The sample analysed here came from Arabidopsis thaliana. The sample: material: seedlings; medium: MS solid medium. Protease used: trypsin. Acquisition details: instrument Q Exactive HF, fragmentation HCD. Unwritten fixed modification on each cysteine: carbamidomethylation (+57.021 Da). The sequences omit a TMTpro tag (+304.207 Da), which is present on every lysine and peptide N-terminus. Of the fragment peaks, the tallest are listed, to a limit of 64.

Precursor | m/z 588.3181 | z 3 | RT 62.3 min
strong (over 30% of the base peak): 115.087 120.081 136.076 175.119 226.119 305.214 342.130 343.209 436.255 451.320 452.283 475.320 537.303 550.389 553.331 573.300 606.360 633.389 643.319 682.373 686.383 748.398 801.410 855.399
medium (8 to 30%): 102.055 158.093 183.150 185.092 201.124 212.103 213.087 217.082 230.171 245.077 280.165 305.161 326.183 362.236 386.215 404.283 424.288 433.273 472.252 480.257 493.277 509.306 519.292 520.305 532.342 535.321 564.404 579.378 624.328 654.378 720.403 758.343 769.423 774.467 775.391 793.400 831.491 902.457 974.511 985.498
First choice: MTPNITDITEPAR, probability 99%
Formula: C69[13C]7H128N18[15N]2O25S
Calculated monoisotopic mass: 1761.9256 Da
Precursor error: +3.9 ppm
Intensity explained: 35%
Bonds covered: 10 of 12
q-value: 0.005
Measured neutral mass: 1761.932 Da
Peak labels:
m/z 175.119: y1
m/z 343.209: y3
m/z 472.252: y4
m/z 573.300: y5
m/z 686.383: y6
m/z 801.410: y7
m/z 902.457: y8
m/z 436.255: b1
m/z 537.303: b2
m/z 748.398: b4
m/z 158.093: y1-NH3
m/z 326.183: y3-NH3
m/z 519.292: b2-H2O
m/z 509.306: a2
m/z 606.360: a3
m/z 720.403: a4
m/z 102.055: E immonium
m/z 305.214: whole tag
Likely interfering peptide: FTEPQPDYSAFR (3+, m/z 587.96): y4 480.257, b2 553.331, y5 643.319, b3 682.373, y6 758.343, y7 855.399